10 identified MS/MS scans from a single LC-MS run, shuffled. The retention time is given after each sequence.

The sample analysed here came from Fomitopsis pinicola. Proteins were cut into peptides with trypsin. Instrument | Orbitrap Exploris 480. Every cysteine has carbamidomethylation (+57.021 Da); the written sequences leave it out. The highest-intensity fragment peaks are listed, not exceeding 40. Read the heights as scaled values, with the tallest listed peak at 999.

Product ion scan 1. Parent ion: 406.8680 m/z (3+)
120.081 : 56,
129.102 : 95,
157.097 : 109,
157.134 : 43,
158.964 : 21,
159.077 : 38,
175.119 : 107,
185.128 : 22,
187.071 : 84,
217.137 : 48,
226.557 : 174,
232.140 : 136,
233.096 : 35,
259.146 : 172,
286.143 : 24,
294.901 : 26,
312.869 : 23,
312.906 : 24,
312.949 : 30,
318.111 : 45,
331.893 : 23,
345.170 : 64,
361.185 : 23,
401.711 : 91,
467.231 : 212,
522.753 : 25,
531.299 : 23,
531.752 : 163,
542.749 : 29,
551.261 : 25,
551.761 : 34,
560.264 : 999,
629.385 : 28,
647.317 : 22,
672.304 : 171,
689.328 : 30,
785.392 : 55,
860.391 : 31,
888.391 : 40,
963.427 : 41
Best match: VGEMIGDREGR - 99%
Assignments:
129.102,a2
157.097,b2
159.077,internal-GE-CO
175.119,y1
187.071,internal-GE
232.140,y2
259.146,y4^2
286.143,b3
318.111,internal-GEM
345.170,y6^2
361.185,y3
401.711,y7^2
467.231,y8^2
522.753,y9-H2O^2
531.752,y9^2
551.261,y10-H2O^2
551.761,y10-H2O^2+i
560.264,y10^2
672.304,y6-NH3
689.328,y6
785.392,y7-NH3
Retention time: 18.2 min

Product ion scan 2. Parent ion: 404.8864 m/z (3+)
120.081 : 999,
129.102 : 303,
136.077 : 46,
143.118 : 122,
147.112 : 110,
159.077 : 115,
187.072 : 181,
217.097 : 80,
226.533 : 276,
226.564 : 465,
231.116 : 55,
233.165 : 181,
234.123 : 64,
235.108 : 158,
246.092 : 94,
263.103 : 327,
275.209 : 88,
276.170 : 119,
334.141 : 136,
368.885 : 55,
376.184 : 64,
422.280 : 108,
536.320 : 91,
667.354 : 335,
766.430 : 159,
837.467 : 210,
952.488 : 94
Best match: IFDAVMNFKK - 99%
Assignments:
120.081,immonium F
129.102,y1-H2O
147.112,y1
159.077,internal-DA-CO
187.072,internal-DA
231.116,internal-VM
233.165,a2
235.108,internal-FD-CO
246.092,internal-MN
263.103,internal-FD
275.209,y2
276.170,internal-FK
334.141,internal-FDA
376.184,b3
422.280,y3
536.320,y4
667.354,y5
766.430,y6
837.467,y7
952.488,y8
Retention time: 54.0 min

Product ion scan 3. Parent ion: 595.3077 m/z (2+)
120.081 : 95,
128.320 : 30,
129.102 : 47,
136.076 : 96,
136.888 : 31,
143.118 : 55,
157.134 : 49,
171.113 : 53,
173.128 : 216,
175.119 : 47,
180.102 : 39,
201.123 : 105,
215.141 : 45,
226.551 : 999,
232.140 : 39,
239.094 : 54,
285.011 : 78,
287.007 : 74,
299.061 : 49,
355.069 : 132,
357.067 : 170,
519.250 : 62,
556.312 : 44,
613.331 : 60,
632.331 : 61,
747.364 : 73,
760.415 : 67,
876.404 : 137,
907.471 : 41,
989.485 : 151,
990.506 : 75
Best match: SIIEDLASEGR - 99%
Assignments:
173.128,a2
175.119,y1
201.123,b2
232.140,y2
519.250,y5
632.331,y6
747.364,y7
876.404,y8
989.485,y9
Retention time: 62.2 min

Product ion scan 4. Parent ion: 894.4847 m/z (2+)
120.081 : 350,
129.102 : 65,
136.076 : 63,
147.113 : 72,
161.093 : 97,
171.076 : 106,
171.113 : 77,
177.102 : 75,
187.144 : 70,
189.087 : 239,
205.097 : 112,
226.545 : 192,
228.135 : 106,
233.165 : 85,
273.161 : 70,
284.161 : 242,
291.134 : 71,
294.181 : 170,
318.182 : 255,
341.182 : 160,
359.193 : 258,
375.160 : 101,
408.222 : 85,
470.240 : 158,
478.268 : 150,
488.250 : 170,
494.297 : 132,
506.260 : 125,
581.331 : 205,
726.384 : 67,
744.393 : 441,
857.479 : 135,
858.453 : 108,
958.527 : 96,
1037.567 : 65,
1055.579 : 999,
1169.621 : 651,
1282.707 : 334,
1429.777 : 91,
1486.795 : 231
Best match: STIGFINPTIYSSLFK - 99%
Assignments:
120.081,immonium F
129.102,y1-H2O
136.076,immonium Y
147.113,y1
161.093,a2
171.076,b2-H2O
171.113,internal-IG
177.102,internal-GF-CO
189.087,b2
205.097,internal-GF
228.135,internal-IN
284.161,b3-H2O
294.181,y2
318.182,internal-IGF
341.182,b4-H2O
359.193,b4
478.268,a5
488.250,b5-H2O
494.297,y4
506.260,b5
581.331,y5
726.384,y6-H2O
744.393,y6
857.479,y7
958.527,y8
1037.567,y9-H2O
1055.579,y9
1169.621,y10
1282.707,y11
1429.777,y12
1486.795,y13
Retention time: 98.3 min

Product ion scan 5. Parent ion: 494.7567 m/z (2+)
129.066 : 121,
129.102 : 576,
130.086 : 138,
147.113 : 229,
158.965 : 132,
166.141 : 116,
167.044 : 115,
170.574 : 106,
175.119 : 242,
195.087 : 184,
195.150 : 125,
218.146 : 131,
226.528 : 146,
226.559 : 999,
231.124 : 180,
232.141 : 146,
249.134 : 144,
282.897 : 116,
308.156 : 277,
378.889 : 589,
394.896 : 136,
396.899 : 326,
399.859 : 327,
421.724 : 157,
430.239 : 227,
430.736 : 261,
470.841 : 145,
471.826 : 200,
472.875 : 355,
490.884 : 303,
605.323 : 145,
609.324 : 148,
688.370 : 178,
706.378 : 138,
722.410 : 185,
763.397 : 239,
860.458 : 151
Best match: AGPGTTDLTR - 99%
Assignments:
129.066,b2
175.119,y1
421.724,y8-H2O^2
430.736,y8^2
605.323,y5
688.370,y6-H2O
706.378,y6
763.397,y7
860.458,y8
Retention time: 19.1 min

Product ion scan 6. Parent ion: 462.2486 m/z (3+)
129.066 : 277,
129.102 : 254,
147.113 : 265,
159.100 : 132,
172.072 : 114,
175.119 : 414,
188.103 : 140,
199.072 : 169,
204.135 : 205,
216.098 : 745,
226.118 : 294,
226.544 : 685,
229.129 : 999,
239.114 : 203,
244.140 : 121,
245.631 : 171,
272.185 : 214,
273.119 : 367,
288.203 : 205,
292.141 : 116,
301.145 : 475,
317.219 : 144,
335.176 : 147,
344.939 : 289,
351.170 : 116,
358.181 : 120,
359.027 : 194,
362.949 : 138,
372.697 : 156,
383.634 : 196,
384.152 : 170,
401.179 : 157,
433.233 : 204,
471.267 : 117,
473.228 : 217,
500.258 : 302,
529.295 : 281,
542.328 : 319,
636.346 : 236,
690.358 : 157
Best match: HTPHQIEPQLGK - 99%
Assignments:
129.102,y1-H2O
147.113,y1
204.135,y2
239.114,b2
292.141,b5-H2O^2
301.145,b5^2
317.219,y3
473.228,b4
542.328,y5
Retention time: 16.4 min

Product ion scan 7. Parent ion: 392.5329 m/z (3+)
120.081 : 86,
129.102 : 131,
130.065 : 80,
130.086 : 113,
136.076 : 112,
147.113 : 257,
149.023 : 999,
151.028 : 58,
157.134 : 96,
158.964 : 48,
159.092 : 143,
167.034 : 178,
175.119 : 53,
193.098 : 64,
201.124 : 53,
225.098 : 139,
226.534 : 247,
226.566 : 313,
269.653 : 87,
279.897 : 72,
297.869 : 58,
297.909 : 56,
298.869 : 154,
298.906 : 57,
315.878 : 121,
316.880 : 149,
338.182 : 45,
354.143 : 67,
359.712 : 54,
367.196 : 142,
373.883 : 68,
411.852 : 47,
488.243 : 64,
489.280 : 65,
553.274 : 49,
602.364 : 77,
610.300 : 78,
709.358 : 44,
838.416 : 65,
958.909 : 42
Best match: LSHEVGWGYK - 99%
Assignments:
129.102,y1-H2O
130.086,y1-NH3
136.076,immonium Y
147.113,y1
159.092,immonium W
201.124,b2
338.182,b3
354.143,internal-SHE
367.196,y3
488.243,y8^2
553.274,y4
610.300,y5
709.358,y6
838.416,y7
Retention time: 27.4 min

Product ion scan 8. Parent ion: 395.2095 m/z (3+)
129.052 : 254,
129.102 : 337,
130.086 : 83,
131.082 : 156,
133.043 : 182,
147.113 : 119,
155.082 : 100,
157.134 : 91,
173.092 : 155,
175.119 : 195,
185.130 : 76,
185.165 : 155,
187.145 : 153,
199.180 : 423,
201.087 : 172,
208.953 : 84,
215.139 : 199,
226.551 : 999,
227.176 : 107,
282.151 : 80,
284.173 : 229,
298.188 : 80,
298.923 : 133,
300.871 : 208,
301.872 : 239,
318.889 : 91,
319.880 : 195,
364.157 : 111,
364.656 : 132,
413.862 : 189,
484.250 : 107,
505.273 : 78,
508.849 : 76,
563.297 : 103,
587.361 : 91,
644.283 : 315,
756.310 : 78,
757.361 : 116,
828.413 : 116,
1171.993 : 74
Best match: LIEALCAEHK - 99%
Assignments:
129.102,y1-H2O
130.086,y1-NH3
133.043,immonium C(cam)
147.113,y1
199.180,a2
227.176,b2
284.173,y2
484.250,y4
644.283,y5
757.361,y6
828.413,y7
Retention time: 26.9 min

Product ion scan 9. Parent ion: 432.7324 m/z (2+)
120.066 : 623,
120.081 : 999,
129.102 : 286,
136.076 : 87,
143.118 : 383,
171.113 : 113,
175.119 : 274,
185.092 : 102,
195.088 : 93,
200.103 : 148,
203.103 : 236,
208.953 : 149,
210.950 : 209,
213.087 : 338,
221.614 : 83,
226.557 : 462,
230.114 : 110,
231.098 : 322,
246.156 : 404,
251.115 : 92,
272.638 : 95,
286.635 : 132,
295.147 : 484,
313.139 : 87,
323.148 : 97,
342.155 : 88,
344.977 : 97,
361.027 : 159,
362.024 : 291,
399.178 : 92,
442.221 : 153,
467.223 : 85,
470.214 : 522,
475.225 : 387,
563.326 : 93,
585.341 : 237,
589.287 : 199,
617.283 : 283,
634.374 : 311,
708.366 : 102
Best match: TEAFLQR - 90%
Assignments:
120.081,immonium F
175.119,y1
203.103,a2
213.087,b2-H2O
231.098,b2
563.326,y4
634.374,y5
Retention time: 27.7 min

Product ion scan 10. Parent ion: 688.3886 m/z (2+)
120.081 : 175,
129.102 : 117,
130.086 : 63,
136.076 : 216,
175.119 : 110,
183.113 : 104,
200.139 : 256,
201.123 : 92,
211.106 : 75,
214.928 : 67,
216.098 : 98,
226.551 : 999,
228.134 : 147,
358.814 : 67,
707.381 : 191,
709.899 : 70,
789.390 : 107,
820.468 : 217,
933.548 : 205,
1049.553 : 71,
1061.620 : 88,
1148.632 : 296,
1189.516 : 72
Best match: NLSQIIYQQLR - 99%
Assignments:
136.076,immonium Y
175.119,y1
183.113,internal-LS-H2O
200.139,a2
201.123,internal-LS
211.106,b2-NH3
216.098,internal-SQ
228.134,b2
707.381,y5
820.468,y6
933.548,y7
1061.620,y8
1148.632,y9
Retention time: 73.5 min